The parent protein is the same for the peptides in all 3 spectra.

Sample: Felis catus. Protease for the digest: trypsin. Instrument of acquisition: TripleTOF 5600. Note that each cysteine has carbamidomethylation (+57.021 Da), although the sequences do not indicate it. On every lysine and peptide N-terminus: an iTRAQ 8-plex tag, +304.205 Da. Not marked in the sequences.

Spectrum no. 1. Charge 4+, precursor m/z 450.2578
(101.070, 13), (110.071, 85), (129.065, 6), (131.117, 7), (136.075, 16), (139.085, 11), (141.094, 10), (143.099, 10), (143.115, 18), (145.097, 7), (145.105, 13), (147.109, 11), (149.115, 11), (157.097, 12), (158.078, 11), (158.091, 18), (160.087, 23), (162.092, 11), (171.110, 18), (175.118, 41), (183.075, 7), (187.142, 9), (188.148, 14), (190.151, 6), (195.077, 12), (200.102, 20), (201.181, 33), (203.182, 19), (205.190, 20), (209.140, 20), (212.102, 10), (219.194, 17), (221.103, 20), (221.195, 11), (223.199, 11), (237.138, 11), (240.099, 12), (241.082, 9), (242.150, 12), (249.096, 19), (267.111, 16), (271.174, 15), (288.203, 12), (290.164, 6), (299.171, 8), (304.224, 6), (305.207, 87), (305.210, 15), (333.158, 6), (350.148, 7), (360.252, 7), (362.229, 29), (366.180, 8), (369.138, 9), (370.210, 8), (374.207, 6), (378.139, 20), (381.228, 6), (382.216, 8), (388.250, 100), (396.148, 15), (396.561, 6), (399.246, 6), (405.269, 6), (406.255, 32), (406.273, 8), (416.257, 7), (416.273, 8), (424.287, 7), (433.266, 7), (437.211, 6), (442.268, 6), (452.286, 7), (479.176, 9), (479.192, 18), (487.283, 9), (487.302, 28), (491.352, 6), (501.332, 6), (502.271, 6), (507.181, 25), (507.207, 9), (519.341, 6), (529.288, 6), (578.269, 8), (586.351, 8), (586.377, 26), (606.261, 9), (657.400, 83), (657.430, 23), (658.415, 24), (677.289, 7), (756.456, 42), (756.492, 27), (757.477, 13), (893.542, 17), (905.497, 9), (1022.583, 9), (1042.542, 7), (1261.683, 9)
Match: TLQEEHVAVAQLR
Match probability: 99%
Labelled peaks: 175.12 is y1, 288.20 is y2, 416.26 is y3, 487.30 is y4, 586.38 is y5, 657.40 is y6, 893.54 is y8, 1022.58 is y9, 406.26 is b1, 519.34 is b2, 905.50 is b5, 1042.54 is b6, 158.09 is y1-17, 271.17 is y2-17, 1261.68 is y11-18, 501.33 is b2-18, 491.35 is a2, 242.15 is internal AVA, 299.17 is internal VAQ, 366.18 is internal EHV, 370.21 is internal AVAQ, 378.14 is internal EEH-18, 396.15 is internal EEH, 437.21 is internal EHVA, 101.07 is Imm-Q, 110.07 is Imm-H, 305.21 is cleaved tag

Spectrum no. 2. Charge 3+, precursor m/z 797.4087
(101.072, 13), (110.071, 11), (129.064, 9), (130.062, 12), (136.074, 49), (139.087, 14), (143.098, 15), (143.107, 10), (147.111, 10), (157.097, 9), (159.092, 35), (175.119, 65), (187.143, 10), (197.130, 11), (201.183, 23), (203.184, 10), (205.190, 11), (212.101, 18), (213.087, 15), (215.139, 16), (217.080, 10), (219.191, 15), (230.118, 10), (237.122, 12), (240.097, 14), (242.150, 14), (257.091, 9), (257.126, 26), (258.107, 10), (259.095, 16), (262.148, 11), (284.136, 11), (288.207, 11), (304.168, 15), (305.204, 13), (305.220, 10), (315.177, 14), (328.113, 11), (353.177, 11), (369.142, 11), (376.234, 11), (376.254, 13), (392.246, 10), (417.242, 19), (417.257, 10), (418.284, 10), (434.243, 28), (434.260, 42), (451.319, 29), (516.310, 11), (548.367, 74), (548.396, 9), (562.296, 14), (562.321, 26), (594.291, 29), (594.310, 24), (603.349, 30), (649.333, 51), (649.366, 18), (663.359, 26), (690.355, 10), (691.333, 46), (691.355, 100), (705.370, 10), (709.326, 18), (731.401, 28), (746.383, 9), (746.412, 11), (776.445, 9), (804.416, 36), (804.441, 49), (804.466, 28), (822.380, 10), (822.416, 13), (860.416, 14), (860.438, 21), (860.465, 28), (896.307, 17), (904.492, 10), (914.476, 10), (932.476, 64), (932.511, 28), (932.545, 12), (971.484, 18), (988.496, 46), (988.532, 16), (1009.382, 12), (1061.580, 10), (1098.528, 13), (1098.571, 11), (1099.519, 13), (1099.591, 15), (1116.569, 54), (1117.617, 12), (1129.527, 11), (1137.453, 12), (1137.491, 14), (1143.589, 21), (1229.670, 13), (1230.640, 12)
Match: EQELQQTLQQEQSVLER
Match probability: 90%
Labelled peaks: 175.12 is y1, 417.24 is y3, 516.31 is y4, 603.35 is y5, 731.40 is y6, 860.44 is y7, 988.50 is y8, 1116.57 is y9, 1229.67 is y10, 434.26 is b1, 562.32 is b2, 691.36 is b3, 804.44 is b4, 932.51 is b5, 971.48 is y8-17, 1098.57 is y9-18, 1099.52 is y9-17, 914.48 is b5-18, 1143.59 is b7-18, 663.36 is a3, 776.45 is a4, 101.07 is Imm-Q

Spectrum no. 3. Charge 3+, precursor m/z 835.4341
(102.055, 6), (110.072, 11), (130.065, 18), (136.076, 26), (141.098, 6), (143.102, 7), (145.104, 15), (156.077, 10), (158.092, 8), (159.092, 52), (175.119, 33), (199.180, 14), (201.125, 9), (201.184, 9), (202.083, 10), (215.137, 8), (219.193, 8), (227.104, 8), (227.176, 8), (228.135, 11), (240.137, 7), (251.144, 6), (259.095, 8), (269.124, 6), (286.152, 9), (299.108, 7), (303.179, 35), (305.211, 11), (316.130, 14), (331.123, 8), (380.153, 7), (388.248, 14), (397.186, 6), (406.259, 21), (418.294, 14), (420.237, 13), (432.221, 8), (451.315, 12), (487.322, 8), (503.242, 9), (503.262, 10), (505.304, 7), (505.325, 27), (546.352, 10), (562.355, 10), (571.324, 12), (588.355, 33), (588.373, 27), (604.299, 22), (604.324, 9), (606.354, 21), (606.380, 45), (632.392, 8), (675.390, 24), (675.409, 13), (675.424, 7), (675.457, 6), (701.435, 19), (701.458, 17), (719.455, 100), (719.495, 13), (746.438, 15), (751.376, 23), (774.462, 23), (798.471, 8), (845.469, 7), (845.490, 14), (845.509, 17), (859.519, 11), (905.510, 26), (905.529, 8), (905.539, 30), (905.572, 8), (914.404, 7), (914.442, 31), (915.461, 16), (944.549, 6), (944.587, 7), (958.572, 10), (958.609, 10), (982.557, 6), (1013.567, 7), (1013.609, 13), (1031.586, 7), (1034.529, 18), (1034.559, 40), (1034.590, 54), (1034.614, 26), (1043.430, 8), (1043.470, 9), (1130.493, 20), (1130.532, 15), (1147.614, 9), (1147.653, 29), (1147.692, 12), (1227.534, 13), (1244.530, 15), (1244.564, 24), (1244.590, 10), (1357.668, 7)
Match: TVTIWELINSEYFTAEQR
Match probability: 99%
Labelled peaks: 175.12 is y1, 303.18 is y2, 432.22 is y3, 503.26 is y4, 604.30 is y5, 751.38 is y6, 914.44 is y7, 1043.47 is y8, 1130.49 is y9, 1244.56 is y10, 406.26 is b1, 505.33 is b2, 606.38 is b3, 719.46 is b4, 905.54 is b5, 1034.59 is b6, 1147.65 is b7, 158.09 is y1-17, 286.15 is y2-17, 1227.53 is y10-17, 487.32 is b2-18, 588.37 is b3-18, 701.46 is b4-18, 199.18 is internal LI-28, 201.13 is internal VT, 202.08 is internal NS, 215.14 is internal TI, 227.18 is internal LI, 228.14 is internal IN, 316.13 is internal WE, 331.12 is internal NSE, 102.06 is Imm-E, 136.08 is Imm-Y, 159.09 is Imm-W, 305.21 is cleaved tag

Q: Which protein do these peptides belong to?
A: Plectin (PYGM, A0ABI7VTX6).